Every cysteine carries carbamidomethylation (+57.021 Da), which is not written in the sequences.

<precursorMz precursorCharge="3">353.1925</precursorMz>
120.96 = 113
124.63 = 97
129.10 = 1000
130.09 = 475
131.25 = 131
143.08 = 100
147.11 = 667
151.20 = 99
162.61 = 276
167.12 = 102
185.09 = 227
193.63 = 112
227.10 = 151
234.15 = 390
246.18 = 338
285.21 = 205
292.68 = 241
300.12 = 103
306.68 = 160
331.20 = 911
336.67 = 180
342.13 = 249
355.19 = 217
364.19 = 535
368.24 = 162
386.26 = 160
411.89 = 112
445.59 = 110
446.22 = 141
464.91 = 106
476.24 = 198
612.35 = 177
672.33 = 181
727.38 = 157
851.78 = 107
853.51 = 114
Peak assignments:
ion	m/z
y1	147.11
y2	234.15
y3	331.20
y4	446.22
y6	672.33
y6^2	336.67
b2	285.21
b3	386.26
b3^2	193.63
b5	612.35
b5^2	306.68
b6	727.38
b6^2	364.19
y1-H2O	129.10
y1-NH3	130.09
b3-H2O	368.24
b6-H2O^2	355.19
internal PS	185.09
internal PE	227.10
internal DPS	300.12
internal PED	342.13
Potential peptides:
1. RKTPEDPSK 99%
Mods: none
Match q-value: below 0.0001
Protein match: Protein 4.1 homolog isoform X1 (LOC113494423, A0A7E5VJS5)
Species: Trichoplusia ni
Observed mass: 1056.556 Da

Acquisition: The analysed material came from Trichoplusia ni. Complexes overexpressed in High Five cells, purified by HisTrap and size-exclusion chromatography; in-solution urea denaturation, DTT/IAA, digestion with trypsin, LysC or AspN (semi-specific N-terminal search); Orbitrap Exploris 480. Recorded for this sample: strain: High Five cells; material: purified recombinant human UBR4/KCMF1/CALM1 complex with copurified insect proteins; extract: HisTrap affinity and size-exclusion purification. Proteins were digested with trypsin. Setup: Orbitrap Exploris 480, HCD.